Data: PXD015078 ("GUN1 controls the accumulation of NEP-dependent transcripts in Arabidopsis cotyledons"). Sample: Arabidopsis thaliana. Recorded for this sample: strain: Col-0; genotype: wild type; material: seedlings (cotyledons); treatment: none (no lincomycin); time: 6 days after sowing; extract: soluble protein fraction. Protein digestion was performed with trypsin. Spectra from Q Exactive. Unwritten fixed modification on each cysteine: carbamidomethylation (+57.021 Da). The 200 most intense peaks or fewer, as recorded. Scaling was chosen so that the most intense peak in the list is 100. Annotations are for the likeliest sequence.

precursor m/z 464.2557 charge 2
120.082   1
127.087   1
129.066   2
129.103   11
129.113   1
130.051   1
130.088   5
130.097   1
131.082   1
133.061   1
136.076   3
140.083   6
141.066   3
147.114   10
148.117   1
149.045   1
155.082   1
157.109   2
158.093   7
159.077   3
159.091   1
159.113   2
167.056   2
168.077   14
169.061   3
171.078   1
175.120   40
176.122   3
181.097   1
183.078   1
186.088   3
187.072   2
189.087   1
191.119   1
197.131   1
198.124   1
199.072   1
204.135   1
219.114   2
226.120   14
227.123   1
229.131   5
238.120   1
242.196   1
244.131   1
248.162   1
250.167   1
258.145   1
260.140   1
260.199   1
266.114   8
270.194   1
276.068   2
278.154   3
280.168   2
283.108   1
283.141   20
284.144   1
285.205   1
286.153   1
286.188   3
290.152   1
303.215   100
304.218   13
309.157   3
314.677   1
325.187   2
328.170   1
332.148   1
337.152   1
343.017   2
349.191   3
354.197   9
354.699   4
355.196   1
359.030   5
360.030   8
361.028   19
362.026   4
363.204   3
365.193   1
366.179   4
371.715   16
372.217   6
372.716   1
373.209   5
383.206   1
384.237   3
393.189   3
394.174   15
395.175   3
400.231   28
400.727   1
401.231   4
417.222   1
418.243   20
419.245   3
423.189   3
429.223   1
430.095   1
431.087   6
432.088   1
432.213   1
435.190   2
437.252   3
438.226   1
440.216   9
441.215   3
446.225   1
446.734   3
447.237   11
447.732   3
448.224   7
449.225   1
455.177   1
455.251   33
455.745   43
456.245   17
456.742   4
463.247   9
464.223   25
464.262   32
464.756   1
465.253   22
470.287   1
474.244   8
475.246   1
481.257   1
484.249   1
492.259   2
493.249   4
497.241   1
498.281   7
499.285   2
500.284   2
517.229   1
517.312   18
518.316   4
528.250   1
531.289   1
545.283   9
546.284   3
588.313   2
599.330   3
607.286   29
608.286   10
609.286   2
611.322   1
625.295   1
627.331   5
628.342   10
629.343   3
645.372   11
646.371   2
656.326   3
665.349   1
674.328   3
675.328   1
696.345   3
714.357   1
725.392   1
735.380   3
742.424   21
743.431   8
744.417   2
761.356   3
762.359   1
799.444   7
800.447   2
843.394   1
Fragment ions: 175.12 is y1 +R | 303.22 is y2 +K | 418.24 is y3 +D | 517.31 is y4 +V | 645.37 is y5 +Q | 742.42 is y6 +P | 371.72 is y6 2+ | 799.44 is y7 +G | 400.23 is y7 2+ | 186.09 is b2 +QG | 283.14 is b3 +P | 625.30 is b6 +QVD | 157.11 is y1-H2O | 285.21 is y2-H2O | 286.19 is y2-NH3 | 500.28 is y4-NH3 | 628.34 is y5-NH3 | 314.68 is y5-NH3 2+ | 725.39 is y6-NH3 | 363.20 is y6-NH3 2+ | 168.08 is b2-H2O | 169.06 is b2-NH3 | 266.11 is b3-NH3 | 393.19 is b4-H2O | 394.17 is b4-NH3 | 492.26 is b5-H2O | 607.29 is b6-H2O | 735.38 is b7-H2O | 158.09 is a2 | 455.25 is precursor-H2O 2+ | 455.75 is precursor-NH3 2+ | 127.09 is internal-GP-CO | 155.08 is internal-GP | 198.12 is internal-PQ-CO | 226.12 is internal-PQ | 244.13 is internal-DK | 325.19 is internal-PQV | 440.22 is internal-PQVD | 129.11 is imm(R) | 176.12 is y1 M+1 | 227.12 is internal-PQ M+1 | 284.14 is b3 M+1 | 304.22 is y2 M+1 | 372.22 is y6 2+ M+1 | 372.72 is y6 2+ M+2 | 395.18 is b4-NH3 M+1 | 419.25 is y3 M+1 | 441.22 is internal-PQVD M+1 | 456.25 is precursor-NH3 2+ M+1 | 518.32 is y4 M+1 | 608.29 is b6-H2O M+1 | 609.29 is b6-H2O M+2 | 629.34 is y5-NH3 M+1 | 646.37 is y5 M+1 | 743.43 is y6 M+1 | 800.45 is y7 M+1
Candidate: QGPQVDKR
Chance of being right: 99%
PTMs: none; Error: +3.7 ppm; Explained intensity: 61%; Bonds covered: 7 of 7; Residues the ladder does not order: none